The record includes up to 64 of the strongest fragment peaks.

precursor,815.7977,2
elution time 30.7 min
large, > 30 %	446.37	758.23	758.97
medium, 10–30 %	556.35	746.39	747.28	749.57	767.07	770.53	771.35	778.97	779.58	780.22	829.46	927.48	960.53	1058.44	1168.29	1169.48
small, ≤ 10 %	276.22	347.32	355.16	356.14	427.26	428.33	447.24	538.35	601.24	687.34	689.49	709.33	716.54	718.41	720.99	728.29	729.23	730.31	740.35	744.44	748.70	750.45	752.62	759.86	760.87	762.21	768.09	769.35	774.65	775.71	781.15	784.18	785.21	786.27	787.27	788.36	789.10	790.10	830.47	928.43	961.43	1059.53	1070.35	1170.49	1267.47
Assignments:
| m/z | ion |
|---|---|
| 446.37 | y4 |
| 746.39 | y6 |
| 767.07 | parent-H3PO4++ |
| 1169.48 | y9-H2O |
| 556.35 | b5-NH3 |
| 1058.44 | y8 |
| 927.48 | y7 |
| 829.46 | y7-H3PO4 |
| 1168.29 | b9-NH3 |
| 747.28 | y6 isotope |
| 960.53 | y8-H3PO4 |
| 347.32 | y3 |
| 447.24 | y4 isotope |
| 689.49 | y5 |
| 787.27 | b7-H3PO4 |
| 961.43 | y8-H3PO4 isotope |
| 830.47 | y7-H3PO4 isotope |
| 928.43 | y7 isotope |
| 276.22 | y2 |
| 1267.47 | b10-NH3 |
| 428.33 | y4-H2O |
| 427.26 | b4-NH3 |
| 1059.53 | y8 isotope |
| 687.34 | b6-NH3 |
Interpretation: QADEEMT[Phospho]GY[Phospho]VATR - very strong, 99%
Mods: phosphorylation on T7 and phosphorylation on Y9
Elemental formula: C60H97N17O30P2S
Calculated monoisotopic mass: 1629.5783 Da
Mass error: +1.5 ppm
Backbone bonds with an ion: 7 of 12
From protein: Mitogen-activated protein kinase 11 (MAPK11, Q15759)
Protein positions: 174-186
Protein's organism: Homo sapiens
Order taken from the database: Q1-E5, T12-R13

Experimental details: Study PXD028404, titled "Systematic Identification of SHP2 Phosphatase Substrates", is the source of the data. The biological material was derived from Homo sapiens. The study identifies direct substrates of the tyrosine phosphatase SHP2 (PTPN11) by combining three phosphoproteomic experiments in SHP2-knockout HEK293 cells re-expressing wild-type or substrate-trapping (C459S/D425A) SHP2 after EGF stimulation. The experiments are pull-down of the trapping mutant complex, global phosphotyrosine profiling, and an in vitro dephosphorylation assay of vanadate-released trapped substrates. DOK1 pull-downs were used for validation. The sample: strain: HEK293 SHP2 knockout; material: cells; genotype: SHP2 C459S/D425A substrate-trapping mutant; treatment: EGF; extract: global, PT66 phosphotyrosine antibody and PolyMAC enrichment. Cleaved with trypsin. Acquisition details: instrument LTQ Orbitrap Velos, fragmentation CID. Fragment masses are of low resolution, good to about 0.5 m/z.